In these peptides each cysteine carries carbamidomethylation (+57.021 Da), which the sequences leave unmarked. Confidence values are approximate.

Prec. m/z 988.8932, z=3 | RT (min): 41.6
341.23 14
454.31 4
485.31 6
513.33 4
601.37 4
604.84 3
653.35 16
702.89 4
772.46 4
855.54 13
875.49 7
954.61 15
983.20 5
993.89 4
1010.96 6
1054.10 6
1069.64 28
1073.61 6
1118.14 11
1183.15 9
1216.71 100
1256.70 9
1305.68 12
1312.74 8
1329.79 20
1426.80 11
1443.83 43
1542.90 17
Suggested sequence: IVQLFEKNTYSVVNIFDVTLRPQLK (prob. 0.99)
Modified residues: none | Formula: C138H222N34O38 | Explained intensity: 86% | Bonds covered: 14 of 24 | Order taken from the database: I1-Q3, N8-T9, Y10-V12, T19-R21, P22-K25
Assigned peaks: 454.31 [b_4], 485.31 [y_4], 601.37 [b_5], 653.35 [b_11-H2O++], 702.89 [b_12-H2O++], 855.54 [y_7], 875.49 [y_22+++], 954.61 [y_8], 983.20 [prec-NH3+++], 1054.10 [y_18++], 1069.64 [y_9], 1073.61 [b_9], 1118.14 [y_19++], 1216.71 [y_10], 1305.68 [b_11-H2O], 1312.74 [y_22++], 1329.79 [y_11], 1426.80 [y_12-NH3], 1443.83 [y_12], 1542.90 [y_13]

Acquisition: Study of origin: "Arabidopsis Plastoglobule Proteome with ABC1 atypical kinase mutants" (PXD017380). Organism(s): Arabidopsis thaliana. Sample conditions: strain: Col-0; time: 2.5 weeks growth; medium: soil, 16 hour photoperiod. Proteins were subjected to digestion with trypsin. MS/MS acquired on Q Exactive.